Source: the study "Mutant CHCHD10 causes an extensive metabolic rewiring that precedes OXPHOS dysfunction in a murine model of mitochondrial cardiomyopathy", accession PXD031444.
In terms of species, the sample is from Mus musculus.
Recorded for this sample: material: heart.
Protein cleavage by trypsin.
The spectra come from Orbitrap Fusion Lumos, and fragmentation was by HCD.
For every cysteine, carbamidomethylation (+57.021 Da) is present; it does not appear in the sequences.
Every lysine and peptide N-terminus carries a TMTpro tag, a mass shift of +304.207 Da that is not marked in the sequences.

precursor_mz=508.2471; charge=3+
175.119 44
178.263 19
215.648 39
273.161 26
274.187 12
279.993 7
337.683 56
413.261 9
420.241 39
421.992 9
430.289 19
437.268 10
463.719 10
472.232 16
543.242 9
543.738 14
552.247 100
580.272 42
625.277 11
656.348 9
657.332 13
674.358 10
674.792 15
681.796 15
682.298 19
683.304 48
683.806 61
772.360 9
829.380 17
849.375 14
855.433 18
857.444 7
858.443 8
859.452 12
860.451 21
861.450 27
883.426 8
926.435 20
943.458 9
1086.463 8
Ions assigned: 552.247 is y9++; 337.683 is y5++; 175.119 is y1; 580.272 is b2; 215.648 is y3++; 420.241 is b1; 273.161 is y4++; 926.435 is y8-NH3; 430.289 is y3; 829.380 is y7-NH3; 472.232 is y8++; 543.738 is y9-NH3++; 849.375 is b5; 657.332 is y5-NH3; 274.187 is y2; 625.277 is b8++; 463.719 is y8-NH3++; 674.358 is y5; 772.360 is y6-NH3; 543.242 is y9-H2O++; 413.261 is y3-NH3; 656.348 is y5-H2O; 943.458 is y8; 1086.463 is y9-NH3
Shortlist:
- DCPGDEDRVR, 0.99
Mods: only the fixed ones
Formula: C54[13C]7H100N18[15N]2O23S
Calculated mass: 1521.7166 Da
Precursor mass error: +1.9 ppm
Share of listed intensity explained: 65%
Cleavages seen: 7 of 9
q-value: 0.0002
Measured neutral mass: 1521.719 Da